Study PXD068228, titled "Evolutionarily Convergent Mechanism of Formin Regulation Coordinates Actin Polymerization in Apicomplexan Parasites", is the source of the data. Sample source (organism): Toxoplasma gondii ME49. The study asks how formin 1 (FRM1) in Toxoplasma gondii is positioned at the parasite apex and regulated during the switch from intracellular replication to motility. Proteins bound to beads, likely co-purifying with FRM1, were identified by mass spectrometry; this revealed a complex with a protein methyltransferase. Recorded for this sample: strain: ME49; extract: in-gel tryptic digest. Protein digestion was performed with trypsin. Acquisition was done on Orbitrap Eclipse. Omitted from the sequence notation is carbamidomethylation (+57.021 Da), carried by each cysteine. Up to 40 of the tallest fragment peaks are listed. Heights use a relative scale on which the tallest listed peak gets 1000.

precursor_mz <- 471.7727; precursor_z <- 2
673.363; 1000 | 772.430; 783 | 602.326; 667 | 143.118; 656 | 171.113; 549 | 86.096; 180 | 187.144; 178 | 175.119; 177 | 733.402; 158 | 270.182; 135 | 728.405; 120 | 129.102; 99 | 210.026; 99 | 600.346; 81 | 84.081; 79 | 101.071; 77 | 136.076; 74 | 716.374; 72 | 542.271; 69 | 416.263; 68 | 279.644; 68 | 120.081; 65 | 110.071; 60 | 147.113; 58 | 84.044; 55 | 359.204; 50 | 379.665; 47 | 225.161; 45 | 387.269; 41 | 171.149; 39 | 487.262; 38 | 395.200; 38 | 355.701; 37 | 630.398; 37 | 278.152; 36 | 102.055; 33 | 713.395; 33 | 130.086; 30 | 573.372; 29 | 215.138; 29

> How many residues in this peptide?
9 residues long.

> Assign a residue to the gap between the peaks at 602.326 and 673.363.
The residue matching the gap of 71.037 is alanine (A), residue mass 71.037.

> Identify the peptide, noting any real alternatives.
AVVAGEQLR
Posterior probability: 99%

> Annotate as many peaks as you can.
| m/z | ion |
|---|---|
| 673.363 | y6 |
| 772.430 | y7 |
| 602.326 | y5 |
| 143.118 | a2 |
| 171.113 | b2 |
| 86.096 | imm L/I |
| 175.119 | y1 |
| 270.182 | b3 |
| 101.071 | imm Q |
| 416.263 | y3 |
| 84.044 | imm E-H2O |
| 102.055 | imm E |

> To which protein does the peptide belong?
Uncharacterized protein (TGME49_254300, S8FDG7), residues 323 to 331.